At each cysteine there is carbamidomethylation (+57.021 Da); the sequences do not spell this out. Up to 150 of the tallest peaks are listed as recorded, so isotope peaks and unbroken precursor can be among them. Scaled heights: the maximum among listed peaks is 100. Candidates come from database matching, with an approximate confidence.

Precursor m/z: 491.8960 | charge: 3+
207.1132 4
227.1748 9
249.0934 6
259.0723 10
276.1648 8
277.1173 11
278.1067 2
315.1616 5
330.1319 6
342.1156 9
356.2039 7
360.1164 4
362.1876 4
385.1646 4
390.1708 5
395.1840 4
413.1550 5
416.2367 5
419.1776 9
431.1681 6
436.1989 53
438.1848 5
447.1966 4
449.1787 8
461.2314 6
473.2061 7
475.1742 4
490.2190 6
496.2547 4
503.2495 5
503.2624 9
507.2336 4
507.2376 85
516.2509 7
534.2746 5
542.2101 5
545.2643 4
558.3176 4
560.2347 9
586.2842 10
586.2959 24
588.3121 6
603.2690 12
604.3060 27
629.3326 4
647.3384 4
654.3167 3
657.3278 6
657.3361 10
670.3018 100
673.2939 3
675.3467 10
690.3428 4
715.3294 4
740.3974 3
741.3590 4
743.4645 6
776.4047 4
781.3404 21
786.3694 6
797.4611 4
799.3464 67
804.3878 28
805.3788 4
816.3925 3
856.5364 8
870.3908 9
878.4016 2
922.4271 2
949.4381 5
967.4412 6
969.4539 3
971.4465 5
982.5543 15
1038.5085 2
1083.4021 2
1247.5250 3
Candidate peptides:
1. LIEM(+15.99)TAEYACTR, probability 0.99
Mods: oxidation on M4
Elemental formula: C61H100N16O22S2
Source protein: Complex I assembly factor ACAD9, mitochondrial (acad9.S, Q6DDF2)
Protein positions: 319-330
Organism: Xenopus laevis
Order not fixed by the main ion series: E3-M4, T11-R12
Fragment ions:
* 227.1748 = b2
* 249.0934 = M(+15.99)T internal
* 276.1648 = y2
* 390.1708 = IEM(+15.99) internal
* 419.1776 = y3-NH3
* 436.1989 = y3
* 490.2190 = y4-NH3
* 503.2495 = b4
* 507.2336 = y4
* 586.2959 = b5-H2O
* 604.3060 = b5
* 657.3278 = b6-H2O
* 670.3018 = y5
* 675.3467 = b6
* 781.3404 = y6-H2O
* 786.3694 = b7-H2O
* 799.3464 = y6
* 804.3878 = b7
* 870.3908 = y7
* 949.4381 = b8-H2O
* 967.4412 = b8
* 971.4465 = y8
* 1247.5250 = y10

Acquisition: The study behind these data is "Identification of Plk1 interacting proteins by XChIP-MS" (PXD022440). The biological source of the sample is Xenopus laevis. The study asks which chromatin-bound and nuclear proteins interact with Polo-like kinase 1 during unperturbed DNA replication in Xenopus egg extracts. Sperm nuclei replicated in extract for 15 or 60 minutes were cross-linked, their chromatin was sheared, and it was immunoprecipitated with anti-Plk1 or pre-immune control serum before shotgun proteomics. Formaldehyde cross-linked nuclei, sonication, immunoprecipitation with anti-Plk1 or pre-immune serum on protein A Sepharose, short SDS-PAGE, in-gel trypsin digestion; nanoRSLC C18 75 cm, 180 min gradient, TripleTOF 4600, DDA top 20 CID. Cleavage enzyme: trypsin. Acquired on TripleTOF 4600.